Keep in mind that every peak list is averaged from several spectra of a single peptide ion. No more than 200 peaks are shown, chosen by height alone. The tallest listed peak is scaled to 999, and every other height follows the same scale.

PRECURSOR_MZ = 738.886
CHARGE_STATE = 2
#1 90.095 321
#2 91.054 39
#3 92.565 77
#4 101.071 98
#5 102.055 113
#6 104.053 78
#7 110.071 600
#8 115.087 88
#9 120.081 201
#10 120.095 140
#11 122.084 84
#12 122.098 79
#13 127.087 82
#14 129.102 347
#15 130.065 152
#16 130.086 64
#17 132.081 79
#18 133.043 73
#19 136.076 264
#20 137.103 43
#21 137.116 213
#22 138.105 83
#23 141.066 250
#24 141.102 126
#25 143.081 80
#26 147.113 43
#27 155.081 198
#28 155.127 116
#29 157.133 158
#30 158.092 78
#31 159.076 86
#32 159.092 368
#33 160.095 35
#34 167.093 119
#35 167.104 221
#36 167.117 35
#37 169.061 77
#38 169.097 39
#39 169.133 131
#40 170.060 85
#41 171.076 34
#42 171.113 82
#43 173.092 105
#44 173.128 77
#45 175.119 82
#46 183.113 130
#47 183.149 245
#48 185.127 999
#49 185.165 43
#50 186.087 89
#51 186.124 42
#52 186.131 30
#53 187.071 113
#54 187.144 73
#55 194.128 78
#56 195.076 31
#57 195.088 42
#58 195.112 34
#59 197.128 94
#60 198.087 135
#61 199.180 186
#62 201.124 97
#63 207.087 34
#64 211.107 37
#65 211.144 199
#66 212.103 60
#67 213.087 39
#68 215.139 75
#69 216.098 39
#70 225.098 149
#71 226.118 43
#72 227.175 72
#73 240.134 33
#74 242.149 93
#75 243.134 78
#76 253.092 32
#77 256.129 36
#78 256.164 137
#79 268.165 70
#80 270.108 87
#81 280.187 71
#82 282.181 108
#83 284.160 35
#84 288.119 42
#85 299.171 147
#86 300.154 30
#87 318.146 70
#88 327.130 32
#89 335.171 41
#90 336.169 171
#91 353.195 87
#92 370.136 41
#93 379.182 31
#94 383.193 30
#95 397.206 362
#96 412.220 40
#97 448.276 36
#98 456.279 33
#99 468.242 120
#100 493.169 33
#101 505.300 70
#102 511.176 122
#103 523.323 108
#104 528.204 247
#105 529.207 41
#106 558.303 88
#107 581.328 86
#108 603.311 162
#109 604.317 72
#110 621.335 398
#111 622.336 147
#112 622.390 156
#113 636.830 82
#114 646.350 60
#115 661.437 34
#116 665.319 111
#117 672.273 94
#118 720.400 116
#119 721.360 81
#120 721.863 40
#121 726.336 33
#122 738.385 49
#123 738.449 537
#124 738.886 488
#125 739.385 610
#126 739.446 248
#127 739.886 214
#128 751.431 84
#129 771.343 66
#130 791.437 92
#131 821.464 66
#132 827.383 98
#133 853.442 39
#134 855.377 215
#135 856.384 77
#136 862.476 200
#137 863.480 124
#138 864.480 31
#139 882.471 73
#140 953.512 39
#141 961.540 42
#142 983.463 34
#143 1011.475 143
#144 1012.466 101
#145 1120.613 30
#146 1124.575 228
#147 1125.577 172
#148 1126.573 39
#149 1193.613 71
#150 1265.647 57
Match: WR(+10.01)GNAMEVGPLAR(+10.01)
How sure: confident
Monoisotopic mass: 1475.7570 Da
Cleavages seen: 9 of 12
Protein: Hydrogenase-1 large chain (hyaB, P0ACD8)
Residues: 403-415
Matched peaks: 102.055 (E immonium); 104.053 (M immonium); 159.092 (W immonium); 160.095 (W immonium+i); 167.117 (y1-H2O); 185.127 (y1); 256.164 (y2); 268.165 (int(GPL)); 282.181 (int(PLA)); 336.169 (b2-NH3); 353.195 (b2); 383.193 (int(EVGP)); 523.323 (y5); 622.390 (y6); 726.336 (b6); 738.886 (parent²⁺); 739.385 (parent²⁺+i); 739.886 (parent²⁺+2i); 751.431 (y7); 827.383 (a7); 855.377 (b7); 856.384 (b7+i); 882.471 (y8); 953.512 (y9); 983.463 (a9); 1011.475 (b9); 1012.466 (b9+i); 1124.575 (y11); 1125.577 (y11+i); 1126.573 (y11+2i)

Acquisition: Sample: Escherichia coli. Which fragmentation method? HCD.